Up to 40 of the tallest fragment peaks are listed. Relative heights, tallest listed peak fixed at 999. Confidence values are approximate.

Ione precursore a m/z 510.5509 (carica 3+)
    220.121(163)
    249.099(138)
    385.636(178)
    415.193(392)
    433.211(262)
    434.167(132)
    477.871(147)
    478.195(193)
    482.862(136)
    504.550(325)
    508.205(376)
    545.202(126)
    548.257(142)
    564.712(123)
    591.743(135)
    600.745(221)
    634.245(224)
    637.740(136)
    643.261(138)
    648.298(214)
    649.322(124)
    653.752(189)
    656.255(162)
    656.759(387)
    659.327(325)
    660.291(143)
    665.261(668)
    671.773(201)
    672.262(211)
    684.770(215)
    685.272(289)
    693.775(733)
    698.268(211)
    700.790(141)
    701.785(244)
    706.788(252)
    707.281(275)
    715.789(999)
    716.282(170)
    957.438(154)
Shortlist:
#1 VTEANSELTNEER and a calcium ion in place of two protons (+37.947 Da), position not fixed by the fragments | good
Neutral mass: 1528.631 Da
Marked peaks:
    220.121(163) = none
    249.099(138) = none
    385.636(178) = none
    415.193(392) = y_3-H2O
    433.211(262) = y_3
    434.167(132) = none
    477.871(147) = none
    478.195(193) = none
    482.862(136) = none
    504.550(325) = prec-H2O 3+
    508.205(376) = y_8 2+
    545.202(126) = none
    548.257(142) = none
    564.712(123) = none
    591.743(135) = y_10-H2O 2+
    600.745(221) = y_10 2+
    634.245(224) = none
    637.740(136) = none
    643.261(138) = none
    648.298(214) = y_5
    649.322(124) = none
    653.752(189) = none
    656.255(162) = y_11-H2O 2+
    656.759(387) = y_11-NH3 2+
    659.327(325) = none
    660.291(143) = none
    665.261(668) = y_11 2+
    671.773(201) = none
    672.262(211) = none
    684.770(215) = none
    685.272(289) = none
    693.775(733) = none
    698.268(211) = none
    700.790(141) = none
    701.785(244) = none
    706.788(252) = y_12-H2O 2+
    707.281(275) = y_12-NH3 2+
    715.789(999) = y_12 2+
    716.282(170) = none
    957.438(154) = none

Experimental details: Derived from Adineta vaga. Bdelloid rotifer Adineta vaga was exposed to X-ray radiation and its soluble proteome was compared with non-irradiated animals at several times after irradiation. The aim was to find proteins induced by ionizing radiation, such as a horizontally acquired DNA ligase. Experimental condition: material: whole animal soluble protein extract. Proteins were proteolysed with trypsin. The measurements were made on timsTOF Pro.